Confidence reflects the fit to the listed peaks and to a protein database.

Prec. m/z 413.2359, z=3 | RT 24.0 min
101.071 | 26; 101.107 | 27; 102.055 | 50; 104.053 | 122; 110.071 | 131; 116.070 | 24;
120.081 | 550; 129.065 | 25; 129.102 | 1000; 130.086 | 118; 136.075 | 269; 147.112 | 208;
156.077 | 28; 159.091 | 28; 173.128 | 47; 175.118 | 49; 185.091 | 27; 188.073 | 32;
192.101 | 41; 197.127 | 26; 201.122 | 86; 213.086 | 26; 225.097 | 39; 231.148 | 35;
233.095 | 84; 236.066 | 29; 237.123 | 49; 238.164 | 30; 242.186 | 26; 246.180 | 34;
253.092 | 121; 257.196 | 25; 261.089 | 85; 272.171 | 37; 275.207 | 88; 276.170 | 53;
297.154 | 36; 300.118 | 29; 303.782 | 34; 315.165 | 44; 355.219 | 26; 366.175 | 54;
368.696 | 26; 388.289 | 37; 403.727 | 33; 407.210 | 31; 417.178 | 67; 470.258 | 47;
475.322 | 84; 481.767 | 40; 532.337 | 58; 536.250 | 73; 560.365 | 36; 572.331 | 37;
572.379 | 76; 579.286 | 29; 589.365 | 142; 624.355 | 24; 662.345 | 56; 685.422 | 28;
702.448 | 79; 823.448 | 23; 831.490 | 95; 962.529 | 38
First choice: FKMEINSLKK, very strong, 99%
Mods: none | Formula: C56H96N14O15S | Calculated mass: 1236.6900 Da | Precursor mass error: -3.4 ppm | Protein match: Major antigen-like (LOC116302485, A0A6P8ILG1) | Neutral mass: 1236.686 Da
Annotated peaks: 101.11 -> imm(K) | 102.06 -> imm(E) | 104.05 -> imm(M) | 120.08 -> imm(F) | 129.10 -> y1-H2O+ | 130.09 -> y1-NH3+ | 147.11 -> y1+ | 238.16 -> y4++ | 257.20 -> y2-H2O+ | 275.21 -> y2+ | 276.17 -> b2+ | 297.15 -> internal-INS-H2O | 315.17 -> internal-INS | 388.29 -> y3+ | 407.21 -> b3+ | 475.32 -> y4+ | 481.77 -> y8++ | 536.25 -> b4+ | 589.37 -> y5+ | 685.42 -> y6-NH3+ | 702.45 -> y6+ | 831.49 -> y7+ | 962.53 -> y8+

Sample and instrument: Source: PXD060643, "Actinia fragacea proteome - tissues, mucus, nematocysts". The material is from Actinia fragacea. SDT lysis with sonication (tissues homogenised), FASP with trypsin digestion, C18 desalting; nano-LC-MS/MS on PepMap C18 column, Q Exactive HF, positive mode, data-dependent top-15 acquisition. Sample conditions: extract: SDT buffer protein extract, trypsin digest. The enzyme used for digestion was trypsin. Instrument used: Q Exactive HF. Fragmentation used: HCD.